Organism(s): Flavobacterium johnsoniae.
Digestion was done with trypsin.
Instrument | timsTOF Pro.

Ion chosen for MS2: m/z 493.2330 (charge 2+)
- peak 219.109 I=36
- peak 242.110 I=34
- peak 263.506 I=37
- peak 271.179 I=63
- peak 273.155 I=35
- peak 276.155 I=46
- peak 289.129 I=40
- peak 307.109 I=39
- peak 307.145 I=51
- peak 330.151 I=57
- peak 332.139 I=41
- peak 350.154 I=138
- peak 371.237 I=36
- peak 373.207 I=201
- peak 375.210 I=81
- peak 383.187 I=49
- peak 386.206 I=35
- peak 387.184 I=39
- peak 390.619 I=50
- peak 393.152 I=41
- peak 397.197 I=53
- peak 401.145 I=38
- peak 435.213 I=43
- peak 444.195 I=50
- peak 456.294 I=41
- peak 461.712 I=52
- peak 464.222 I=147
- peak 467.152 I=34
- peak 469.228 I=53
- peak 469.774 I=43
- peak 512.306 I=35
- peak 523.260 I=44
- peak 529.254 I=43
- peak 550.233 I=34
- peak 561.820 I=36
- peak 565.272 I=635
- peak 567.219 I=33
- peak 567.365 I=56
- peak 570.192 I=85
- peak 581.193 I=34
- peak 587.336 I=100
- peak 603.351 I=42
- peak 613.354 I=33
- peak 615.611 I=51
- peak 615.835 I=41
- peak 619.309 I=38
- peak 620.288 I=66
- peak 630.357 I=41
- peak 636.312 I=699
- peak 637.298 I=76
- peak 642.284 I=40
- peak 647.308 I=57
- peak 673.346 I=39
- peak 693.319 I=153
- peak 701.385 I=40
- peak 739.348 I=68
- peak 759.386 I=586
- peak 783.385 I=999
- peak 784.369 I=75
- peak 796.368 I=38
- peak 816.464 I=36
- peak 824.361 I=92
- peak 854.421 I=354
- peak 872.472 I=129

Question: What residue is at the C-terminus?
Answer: R, arginine.

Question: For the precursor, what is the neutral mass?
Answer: Neutral mass: 984.451 Da; formula: (m/z − 1.00728) × 2.

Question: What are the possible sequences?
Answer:
1. MAFATSAMR (confident)

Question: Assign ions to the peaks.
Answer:
mz,ion
289.13,y2-NH3
332.14,b3-H2O
350.15,b3
383.19,y7-H2O(2+)
464.22,y4
565.27,y5
636.31,y6
783.39,y7
854.42,y8